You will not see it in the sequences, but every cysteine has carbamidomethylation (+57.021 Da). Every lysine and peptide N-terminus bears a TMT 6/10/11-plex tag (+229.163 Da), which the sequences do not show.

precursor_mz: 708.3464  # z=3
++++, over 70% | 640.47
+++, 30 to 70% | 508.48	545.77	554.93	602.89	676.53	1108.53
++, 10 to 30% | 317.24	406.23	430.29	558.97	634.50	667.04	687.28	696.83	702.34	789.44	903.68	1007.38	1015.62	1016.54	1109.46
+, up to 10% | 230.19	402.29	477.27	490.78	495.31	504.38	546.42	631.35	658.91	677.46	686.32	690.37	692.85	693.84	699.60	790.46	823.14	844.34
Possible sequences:
* HCDDSYTPQDKLW, 0.98
Modified residues: only the fixed ones; Intensity explained: 62%; Bonds covered: 4 of 12; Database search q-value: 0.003; Protein's organism: Rattus norvegicus; Measured neutral mass: 2122.017 Da; Residues the ladder does not order: H1-S5, P8-K11, L12-W13
Annotation:
ion	m/z
y6	1015.62
y6(2+)	508.48
y7(2+)	558.97
y8(2+)	640.47
b5	844.34
b6	1007.38
b6(2+)	504.38
b7	1108.53
b7(2+)	554.93
b11(2+)	903.68
b11(3+)	602.89
y8-18(2+)	631.35
b6-18(2+)	495.31
b7-18(2+)	545.77
parent-18(3+)	702.34
y6+i	1016.54
b7+i	1109.46

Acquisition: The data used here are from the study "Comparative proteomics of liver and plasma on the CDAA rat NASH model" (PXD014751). Origin (species): Rattus norvegicus. Conditions of this sample: strain: Han Wistar (RjHan:WI); time: 12 weeks on diet; diet: CDAA and CSAA animals mixed in one TMT plex. Digestion was done with trypsin. These are CID spectra acquired on Orbitrap Fusion Lumos. Fragment tolerance: 0.5 m/z.